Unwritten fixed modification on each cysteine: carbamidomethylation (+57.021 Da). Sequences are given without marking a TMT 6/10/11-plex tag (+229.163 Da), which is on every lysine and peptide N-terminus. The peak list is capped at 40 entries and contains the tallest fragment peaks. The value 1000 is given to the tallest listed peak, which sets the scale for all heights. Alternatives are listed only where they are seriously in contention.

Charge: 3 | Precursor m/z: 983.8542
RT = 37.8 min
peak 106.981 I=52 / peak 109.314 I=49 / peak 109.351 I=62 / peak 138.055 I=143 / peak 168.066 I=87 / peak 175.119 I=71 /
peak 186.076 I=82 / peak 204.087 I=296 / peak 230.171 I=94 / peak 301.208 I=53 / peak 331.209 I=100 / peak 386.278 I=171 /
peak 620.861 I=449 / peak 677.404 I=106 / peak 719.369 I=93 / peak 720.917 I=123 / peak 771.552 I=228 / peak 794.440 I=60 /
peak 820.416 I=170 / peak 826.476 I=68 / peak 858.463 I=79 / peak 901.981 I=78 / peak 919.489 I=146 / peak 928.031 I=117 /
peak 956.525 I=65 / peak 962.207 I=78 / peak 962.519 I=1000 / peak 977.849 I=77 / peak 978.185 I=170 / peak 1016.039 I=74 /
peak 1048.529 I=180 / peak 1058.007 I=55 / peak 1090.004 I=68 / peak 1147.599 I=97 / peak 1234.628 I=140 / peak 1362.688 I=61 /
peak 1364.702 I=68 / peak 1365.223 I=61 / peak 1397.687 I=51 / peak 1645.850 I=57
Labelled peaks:
m/z 175.119: y1+
m/z 230.171: whole tag
m/z 301.208: b1+
m/z 331.209: y3+
m/z 386.278: b3++
m/z 620.861: b7++
m/z 677.404: b8++
m/z 719.369: y7+
m/z 720.917: b9++
m/z 771.552: b3+
m/z 794.440: b10++
m/z 820.416: y8+
m/z 858.463: b11++
m/z 901.981: b12++
m/z 919.489: y9+
m/z 962.519: precursor-CH4SO+++
m/z 977.849: precursor-H2O+++
m/z 978.185: precursor-NH3+++
m/z 1016.039: b14++
m/z 1048.529: y10+
m/z 1058.007: y20-CH4SO++
m/z 1090.004: y20++
m/z 1147.599: y11+
m/z 1234.628: y12+
m/z 1362.688: y13+
m/z 1645.850: y16-CH4SO+
Suggested sequence: ALKPPCDLSM[Oxidation]QSVEVTGTTEGVR
ID confidence: 99%
Modified residues: oxidation on M10
Formula: C119[13C]8H215N31[15N]2O42S2
Intensity explained: 76%
Backbone bonds with an ion: 14 of 22
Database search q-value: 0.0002
Source protein: Long-chain-fatty-acid--CoA ligase 1 (Acsl1, P18163)
Position in protein: 50-72
Observed mass: 2948.541 Da
Stretches of unproven order: L2-K3, P4-D7, G17-E20, G21-V22

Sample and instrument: Taxonomy: Rattus norvegicus. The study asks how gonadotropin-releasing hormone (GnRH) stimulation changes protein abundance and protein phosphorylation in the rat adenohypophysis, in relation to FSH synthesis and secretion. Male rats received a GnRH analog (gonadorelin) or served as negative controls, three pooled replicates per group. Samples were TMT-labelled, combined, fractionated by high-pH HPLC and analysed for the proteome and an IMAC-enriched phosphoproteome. Conditions of this sample: material: adenohypophysis; multiplexed conditions: negative control and GnRH (gonadorelin) treated. Protein digestion was performed with trypsin. Spectra were acquired by HCD fragmentation; the instrument was Q Exactive HF.